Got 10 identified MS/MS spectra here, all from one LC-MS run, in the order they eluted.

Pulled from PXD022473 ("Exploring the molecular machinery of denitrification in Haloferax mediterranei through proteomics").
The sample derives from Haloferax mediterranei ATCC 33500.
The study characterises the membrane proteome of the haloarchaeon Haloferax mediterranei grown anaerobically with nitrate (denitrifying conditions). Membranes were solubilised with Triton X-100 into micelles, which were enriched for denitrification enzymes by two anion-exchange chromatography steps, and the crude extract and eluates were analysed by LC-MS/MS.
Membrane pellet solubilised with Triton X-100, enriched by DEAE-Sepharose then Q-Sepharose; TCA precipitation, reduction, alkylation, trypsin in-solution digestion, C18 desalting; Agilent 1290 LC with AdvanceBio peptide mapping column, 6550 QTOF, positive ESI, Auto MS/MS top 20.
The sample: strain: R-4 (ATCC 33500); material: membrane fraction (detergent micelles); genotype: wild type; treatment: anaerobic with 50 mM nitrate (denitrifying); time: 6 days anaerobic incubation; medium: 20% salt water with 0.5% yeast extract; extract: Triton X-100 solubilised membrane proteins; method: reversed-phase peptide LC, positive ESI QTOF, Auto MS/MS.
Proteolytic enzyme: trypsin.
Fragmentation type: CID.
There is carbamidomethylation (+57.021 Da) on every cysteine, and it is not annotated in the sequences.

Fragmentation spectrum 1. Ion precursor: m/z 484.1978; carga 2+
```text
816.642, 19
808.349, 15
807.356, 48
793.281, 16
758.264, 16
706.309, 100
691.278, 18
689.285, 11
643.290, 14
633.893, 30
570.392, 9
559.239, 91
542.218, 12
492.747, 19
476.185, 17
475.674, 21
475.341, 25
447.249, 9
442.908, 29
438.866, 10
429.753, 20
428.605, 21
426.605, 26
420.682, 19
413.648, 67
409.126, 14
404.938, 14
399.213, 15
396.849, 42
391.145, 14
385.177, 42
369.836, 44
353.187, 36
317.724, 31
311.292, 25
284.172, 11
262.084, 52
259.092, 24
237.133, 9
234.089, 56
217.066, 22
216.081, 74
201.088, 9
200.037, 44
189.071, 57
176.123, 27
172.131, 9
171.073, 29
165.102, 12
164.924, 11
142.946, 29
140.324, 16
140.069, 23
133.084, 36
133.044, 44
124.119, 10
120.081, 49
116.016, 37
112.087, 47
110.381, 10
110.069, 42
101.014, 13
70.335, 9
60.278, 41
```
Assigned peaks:
ion	m/z
y3	399.21
y4	559.24
y5	706.31
y6	807.36
b2	262.08
b6	793.28
y4-NH3	542.22
y5-NH3	689.29
b3-H2O	391.15
a1	133.04
a2	234.09
imm H	110.07
imm R-NH3	112.09
imm F	120.08
Suggested sequence: CTFCSHR
Chance of being right: 0.99
Mods: only the fixed ones; Backbone bonds with an ion: 5 of 6; Stretches of unproven order: S5-H6

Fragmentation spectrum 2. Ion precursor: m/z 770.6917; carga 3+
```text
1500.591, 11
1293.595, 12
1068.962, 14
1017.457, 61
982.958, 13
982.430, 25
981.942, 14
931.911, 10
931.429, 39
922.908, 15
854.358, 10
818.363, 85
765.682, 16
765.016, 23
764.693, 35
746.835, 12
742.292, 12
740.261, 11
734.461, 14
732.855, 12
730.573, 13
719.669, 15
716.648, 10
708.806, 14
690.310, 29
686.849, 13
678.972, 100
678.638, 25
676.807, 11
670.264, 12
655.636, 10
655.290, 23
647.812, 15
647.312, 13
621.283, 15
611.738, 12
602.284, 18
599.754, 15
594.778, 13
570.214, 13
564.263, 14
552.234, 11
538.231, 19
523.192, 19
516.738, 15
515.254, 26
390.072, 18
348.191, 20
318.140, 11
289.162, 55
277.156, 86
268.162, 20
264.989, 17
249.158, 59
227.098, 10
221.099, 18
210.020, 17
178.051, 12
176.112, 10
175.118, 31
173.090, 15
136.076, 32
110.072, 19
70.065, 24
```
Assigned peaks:
ion	m/z
y1	175.12
y2	289.16
y4	515.25
y5	602.28
y7	818.36
y12	1293.60
y12 2+	647.31
y17 2+	931.43
y18 2+	981.94
y19 3+	678.64
b2	277.16
b3	348.19
b9	1017.46
b13 2+	690.31
y17-NH3 2+	922.91
a2	249.16
p-H2O 3+	764.69
p-NH3 3+	765.02
internal-AT	173.09
imm P	70.07
imm H	110.07
imm Y	136.08
y12 2+ M+1	647.81
Suggested sequence: YLATGNEHMPAGHISESPENR
Chance of being right: 0.99
Mods: none; Backbone bonds with an ion: 10 of 20; Stretches of unproven order: Y1-L2, G5-M9, P10-H13, S15-E16, P18-E19

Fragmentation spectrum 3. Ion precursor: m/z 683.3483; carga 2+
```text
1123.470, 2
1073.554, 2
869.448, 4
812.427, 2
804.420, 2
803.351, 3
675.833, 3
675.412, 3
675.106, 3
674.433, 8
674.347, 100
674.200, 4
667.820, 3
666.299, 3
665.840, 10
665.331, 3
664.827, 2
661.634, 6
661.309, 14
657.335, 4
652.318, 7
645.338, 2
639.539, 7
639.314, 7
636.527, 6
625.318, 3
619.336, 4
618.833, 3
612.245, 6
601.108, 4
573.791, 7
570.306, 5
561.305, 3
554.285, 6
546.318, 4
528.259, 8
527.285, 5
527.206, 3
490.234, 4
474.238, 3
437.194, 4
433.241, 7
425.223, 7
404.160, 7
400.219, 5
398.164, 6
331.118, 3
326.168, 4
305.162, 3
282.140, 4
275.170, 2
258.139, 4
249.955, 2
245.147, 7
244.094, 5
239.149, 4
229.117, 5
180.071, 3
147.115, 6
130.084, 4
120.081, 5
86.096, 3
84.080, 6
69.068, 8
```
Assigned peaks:
ion	m/z
y1	147.12
y2	275.17
y4	433.24
y5	546.32
y7	812.43
y10 2+	570.31
y11 2+	618.83
b5	554.29
y1-NH3	130.08
y10-H2O 2+	561.31
p-H2O 2+	674.35
internal-IGTQ	400.22
imm K-NH3	84.08
imm L/I	86.10
y11 2+ M+1	619.34
Suggested sequence: EPLDVHEIGTQK
Chance of being right: 0.90
Mods: none; Backbone bonds with an ion: 7 of 11; Stretches of unproven order: L3-V5, H6-E7, G9-T10

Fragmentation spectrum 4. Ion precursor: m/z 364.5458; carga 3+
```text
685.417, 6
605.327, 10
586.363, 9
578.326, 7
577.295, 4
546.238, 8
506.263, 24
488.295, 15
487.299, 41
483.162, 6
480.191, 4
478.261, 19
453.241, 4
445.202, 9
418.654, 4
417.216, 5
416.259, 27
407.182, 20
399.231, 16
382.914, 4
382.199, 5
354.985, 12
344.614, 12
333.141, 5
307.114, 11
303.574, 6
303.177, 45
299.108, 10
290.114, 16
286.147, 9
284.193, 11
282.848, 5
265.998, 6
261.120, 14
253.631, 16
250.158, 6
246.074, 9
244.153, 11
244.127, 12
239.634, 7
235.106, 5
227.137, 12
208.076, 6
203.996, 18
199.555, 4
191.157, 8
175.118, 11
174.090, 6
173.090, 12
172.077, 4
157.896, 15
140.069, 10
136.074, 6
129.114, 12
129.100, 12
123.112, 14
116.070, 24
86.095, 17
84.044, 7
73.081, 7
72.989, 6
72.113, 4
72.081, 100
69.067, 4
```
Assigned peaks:
ion	m/z
y1	175.12
y2	303.18
y3	416.26
y4	487.30
y4 2+	244.15
y5	586.36
b2	173.09
b3	244.13
b5	506.26
b6	605.33
y2-NH3	286.15
y3-NH3	399.23
a5	478.26
internal-AY	235.11
internal-VAI	284.19
imm V	72.08
imm Q-NH3	84.04
imm L/I	86.10
imm R	129.11
imm Y	136.07
Suggested sequence: TAAYVVAIQR
Chance of being right: 0.99
Mods: none; Backbone bonds with an ion: 7 of 9; Stretches of unproven order: T1-A2, Y4-V5

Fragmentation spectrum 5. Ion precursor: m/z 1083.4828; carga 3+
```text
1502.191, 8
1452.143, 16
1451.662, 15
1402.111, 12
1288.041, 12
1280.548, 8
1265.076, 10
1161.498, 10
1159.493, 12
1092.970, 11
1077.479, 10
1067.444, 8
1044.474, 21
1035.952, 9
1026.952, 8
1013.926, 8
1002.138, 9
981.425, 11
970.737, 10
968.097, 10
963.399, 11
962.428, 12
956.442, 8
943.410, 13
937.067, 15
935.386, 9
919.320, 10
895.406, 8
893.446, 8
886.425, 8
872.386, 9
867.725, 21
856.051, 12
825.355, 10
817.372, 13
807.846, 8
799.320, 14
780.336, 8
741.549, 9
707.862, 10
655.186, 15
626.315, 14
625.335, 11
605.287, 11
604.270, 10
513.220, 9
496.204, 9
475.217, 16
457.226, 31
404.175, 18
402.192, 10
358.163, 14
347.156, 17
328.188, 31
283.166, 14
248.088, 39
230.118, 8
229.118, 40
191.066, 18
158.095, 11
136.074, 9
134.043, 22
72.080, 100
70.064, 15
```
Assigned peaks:
ion	m/z
y1	134.04
y2	191.07
y3	248.09
y4	347.16
y5	404.18
y6	475.22
y12	963.40
y14	1161.50
b2	229.12
b3	328.19
b4	457.23
b19 2+	1044.47
b24 2+	1265.08
b29 2+	1451.66
y30-H2O 2+	1452.14
b19-NH3 2+	1035.95
p-H2O 3+	1077.48
internal-EVE	358.16
internal-PAPDD	496.20
imm P	70.06
imm V	72.08
imm Y	136.07
Suggested sequence: VEVEPAPDDIDTSKYEGNQPTGADASSAGVGGD
Chance of being right: 0.90
Mods: none; Backbone bonds with an ion: 12 of 32; Stretches of unproven order: V1-E2, P5-Q19, P20-T21, G22-D24, A25-S27

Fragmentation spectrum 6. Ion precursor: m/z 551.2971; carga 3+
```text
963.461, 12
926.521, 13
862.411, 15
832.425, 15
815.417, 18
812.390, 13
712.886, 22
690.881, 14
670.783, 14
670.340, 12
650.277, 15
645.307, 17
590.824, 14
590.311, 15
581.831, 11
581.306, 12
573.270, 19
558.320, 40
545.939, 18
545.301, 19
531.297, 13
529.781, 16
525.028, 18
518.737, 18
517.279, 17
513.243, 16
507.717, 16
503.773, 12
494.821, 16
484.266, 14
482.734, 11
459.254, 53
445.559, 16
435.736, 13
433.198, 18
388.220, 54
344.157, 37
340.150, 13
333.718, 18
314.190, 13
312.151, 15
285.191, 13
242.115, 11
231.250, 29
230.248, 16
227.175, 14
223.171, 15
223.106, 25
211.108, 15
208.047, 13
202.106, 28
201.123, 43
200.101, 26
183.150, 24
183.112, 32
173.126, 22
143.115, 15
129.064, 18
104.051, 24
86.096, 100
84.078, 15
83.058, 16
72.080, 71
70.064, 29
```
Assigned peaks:
ion	m/z
y4	484.27
y11 2+	590.31
y12 2+	670.34
b2	129.06
b3	200.10
b8	812.39
imm P	70.06
imm V	72.08
imm L/I	86.10
Suggested sequence: AGALCEPLSVGIHATR
Chance of being right: 0.85
Mods: only the fixed ones; Backbone bonds with an ion: 6 of 15; Stretches of unproven order: A1-G2, E6-L8, S9-I12, H13-R16

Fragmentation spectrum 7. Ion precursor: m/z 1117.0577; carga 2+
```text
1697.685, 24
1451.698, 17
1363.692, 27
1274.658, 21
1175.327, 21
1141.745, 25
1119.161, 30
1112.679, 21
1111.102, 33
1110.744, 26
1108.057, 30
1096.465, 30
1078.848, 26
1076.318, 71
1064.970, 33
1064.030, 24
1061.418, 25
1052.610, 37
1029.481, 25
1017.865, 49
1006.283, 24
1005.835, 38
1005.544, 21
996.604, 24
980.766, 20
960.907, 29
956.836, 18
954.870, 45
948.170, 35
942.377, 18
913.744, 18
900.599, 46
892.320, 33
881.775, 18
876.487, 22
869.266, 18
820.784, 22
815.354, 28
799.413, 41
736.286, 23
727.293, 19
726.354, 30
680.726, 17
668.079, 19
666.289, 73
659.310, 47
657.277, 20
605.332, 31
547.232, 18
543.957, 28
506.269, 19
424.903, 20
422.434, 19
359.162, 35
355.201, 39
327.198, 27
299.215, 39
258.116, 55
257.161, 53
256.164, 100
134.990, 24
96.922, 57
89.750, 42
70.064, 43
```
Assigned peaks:
ion	m/z
y4	506.27
y5	605.33
y8	876.49
y9	1005.54
y12	1363.69
b3	256.16
b4	327.20
p-H2O 2+	1108.06
imm P	70.06
Suggested sequence: AIAAALEDDRSDESALVAYPR
Chance of being right: 0.90
Mods: none; Backbone bonds with an ion: 7 of 20; Stretches of unproven order: A1-A3, A5-D9, R10-D12, S14-L16, A18-R21

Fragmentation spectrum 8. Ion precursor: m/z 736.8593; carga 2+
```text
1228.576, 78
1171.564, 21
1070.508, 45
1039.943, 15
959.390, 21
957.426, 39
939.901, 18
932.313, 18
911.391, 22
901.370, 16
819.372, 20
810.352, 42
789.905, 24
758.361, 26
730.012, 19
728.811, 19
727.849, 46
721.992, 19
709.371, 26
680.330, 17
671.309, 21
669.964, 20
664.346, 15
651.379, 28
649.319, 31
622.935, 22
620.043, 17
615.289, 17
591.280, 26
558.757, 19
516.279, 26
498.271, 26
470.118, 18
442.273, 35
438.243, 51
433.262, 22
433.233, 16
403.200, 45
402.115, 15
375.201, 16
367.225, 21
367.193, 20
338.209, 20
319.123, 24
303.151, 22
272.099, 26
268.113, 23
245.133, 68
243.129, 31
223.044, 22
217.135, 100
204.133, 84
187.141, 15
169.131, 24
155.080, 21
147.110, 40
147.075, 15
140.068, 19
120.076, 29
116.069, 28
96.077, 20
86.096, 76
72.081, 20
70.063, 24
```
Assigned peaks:
ion	m/z
y1	147.11
y2	204.13
y3	367.19
y4	438.24
y7	810.35
y8	957.43
y9	1070.51
y10	1171.56
y11	1228.58
b2	245.13
b4	403.20
b5	516.28
y12-H2O 2+	671.31
b5-H2O	498.27
a2	217.14
a4	375.20
p-H2O 2+	727.85
imm L/I	86.10
Suggested sequence: IMGTLFENEAYGK
Chance of being right: 0.99
Mods: none; Backbone bonds with an ion: 9 of 12; Stretches of unproven order: I1-M2, E7-E9

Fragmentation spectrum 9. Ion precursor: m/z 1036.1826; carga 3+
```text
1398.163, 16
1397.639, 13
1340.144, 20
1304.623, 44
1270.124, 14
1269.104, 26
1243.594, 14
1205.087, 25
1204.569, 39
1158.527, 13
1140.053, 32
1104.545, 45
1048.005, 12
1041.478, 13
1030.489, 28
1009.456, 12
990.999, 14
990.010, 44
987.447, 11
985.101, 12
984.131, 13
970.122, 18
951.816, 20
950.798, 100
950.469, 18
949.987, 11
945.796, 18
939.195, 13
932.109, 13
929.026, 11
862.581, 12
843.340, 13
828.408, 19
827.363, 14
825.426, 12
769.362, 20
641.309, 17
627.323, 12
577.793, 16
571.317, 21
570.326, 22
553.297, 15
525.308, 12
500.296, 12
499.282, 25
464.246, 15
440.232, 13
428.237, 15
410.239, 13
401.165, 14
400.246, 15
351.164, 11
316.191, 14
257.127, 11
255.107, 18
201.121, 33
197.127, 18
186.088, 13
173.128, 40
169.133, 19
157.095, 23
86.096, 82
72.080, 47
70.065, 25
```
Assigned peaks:
ion	m/z
y5	641.31
y7	827.36
y10 2+	577.79
y11 2+	627.32
y18 2+	990.01
y20 2+	1104.55
y21 2+	1140.05
y22 2+	1204.57
y23 2+	1269.10
y24 2+	1304.62
y25 2+	1340.14
b2	201.12
b5	499.28
b6	570.33
b8	828.41
b4-H2O	410.24
b6-NH3	553.30
a2	173.13
p-NH3 3+	1030.49
internal-PV-CO	169.13
internal-NA	186.09
internal-PV	197.13
internal-NAA	257.13
internal-AAEE	401.17
imm P	70.07
imm V	72.08
imm L/I	86.10
Suggested sequence: SLINAAEEANDPVTEDLAVTILADEEAHR
Chance of being right: 0.90
Mods: none; Backbone bonds with an ion: 12 of 28; Stretches of unproven order: S1-L2, I3-N4, N10-D11, P12-A18, T20-L22, A23-D24, E25-R29

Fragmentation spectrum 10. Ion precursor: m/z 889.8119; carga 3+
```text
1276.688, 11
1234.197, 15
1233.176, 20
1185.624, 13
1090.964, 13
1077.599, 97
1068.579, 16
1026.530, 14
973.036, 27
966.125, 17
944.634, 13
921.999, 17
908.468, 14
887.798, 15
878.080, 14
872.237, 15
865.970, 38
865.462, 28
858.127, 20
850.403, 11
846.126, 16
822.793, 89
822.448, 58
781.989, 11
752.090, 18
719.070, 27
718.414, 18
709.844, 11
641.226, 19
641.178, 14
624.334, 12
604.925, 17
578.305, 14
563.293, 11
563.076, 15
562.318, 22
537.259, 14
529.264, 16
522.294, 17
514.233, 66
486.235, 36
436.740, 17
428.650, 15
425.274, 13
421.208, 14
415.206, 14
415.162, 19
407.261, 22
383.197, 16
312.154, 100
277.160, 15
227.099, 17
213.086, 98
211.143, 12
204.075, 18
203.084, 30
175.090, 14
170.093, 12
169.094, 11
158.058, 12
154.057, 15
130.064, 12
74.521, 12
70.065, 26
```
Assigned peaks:
ion	m/z
y7 2+	436.74
y11	1276.69
y15 2+	865.46
y16 2+	922.00
y19 2+	1077.60
y22 2+	1233.18
y22 3+	822.45
y23 3+	846.13
b2	203.08
b4	415.16
b5	514.23
y19-H2O 2+	1068.58
a2	175.09
a5	486.24
internal-PDV	312.15
internal-PLTI	425.27
internal-PDVPL	522.29
imm P	70.07
y15 2+ M+1	865.97
Suggested sequence: MAPDVPLTIPEINPGHLDLIEVQR
Chance of being right: 0.90
Mods: none; Backbone bonds with an ion: 8 of 23; Stretches of unproven order: P3-D4, P6-T8, P10-N13, P14-L17, D18-R24